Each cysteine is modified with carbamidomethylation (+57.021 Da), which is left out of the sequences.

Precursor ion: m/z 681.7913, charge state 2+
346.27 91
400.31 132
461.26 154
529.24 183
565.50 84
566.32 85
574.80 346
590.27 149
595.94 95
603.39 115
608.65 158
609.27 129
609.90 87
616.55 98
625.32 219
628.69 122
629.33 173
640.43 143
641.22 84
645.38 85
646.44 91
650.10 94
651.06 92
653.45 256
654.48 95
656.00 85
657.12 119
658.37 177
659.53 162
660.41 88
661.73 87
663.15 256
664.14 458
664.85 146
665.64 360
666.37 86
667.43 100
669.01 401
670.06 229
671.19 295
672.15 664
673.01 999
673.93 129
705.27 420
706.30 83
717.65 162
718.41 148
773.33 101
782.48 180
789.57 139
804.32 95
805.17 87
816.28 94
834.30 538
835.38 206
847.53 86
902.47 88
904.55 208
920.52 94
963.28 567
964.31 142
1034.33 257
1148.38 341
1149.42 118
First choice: ITNAEEDEDNGR
Conf.: 0.99
Precursor error: -1.1 ppm | Share of listed intensity explained: 44% | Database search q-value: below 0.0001 | Observed mass: 1361.568 Da | Residues whose order the peaks leave open: N10-R12
Marked peaks: 346.27 is y3, 400.31 is b4, 461.26 is y4, 529.24 is b5, 574.80 is y10++, 590.27 is y5, 625.32 is y11++, 658.37 is b6, 673.01 is precursor-H2O++, 705.27 is y6, 706.30 is y6 isotope, 773.33 is b7, 816.28 is y7-H2O, 834.30 is y7, 835.38 is y7 isotope, 902.47 is b8, 963.28 is y8, 964.31 is y8 isotope, 1034.33 is y9, 1148.38 is y10, 1149.42 is y10 isotope

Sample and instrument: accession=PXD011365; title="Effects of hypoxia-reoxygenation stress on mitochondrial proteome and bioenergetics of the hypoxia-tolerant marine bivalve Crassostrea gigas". The biological source of the sample is Magallana gigas. Sample details: material: gill mitochondria; extract: phosphoprotein-enriched mitochondrial proteins. The digesting enzyme was trypsin. MS2 resolution: low (0.5 m/z tolerance).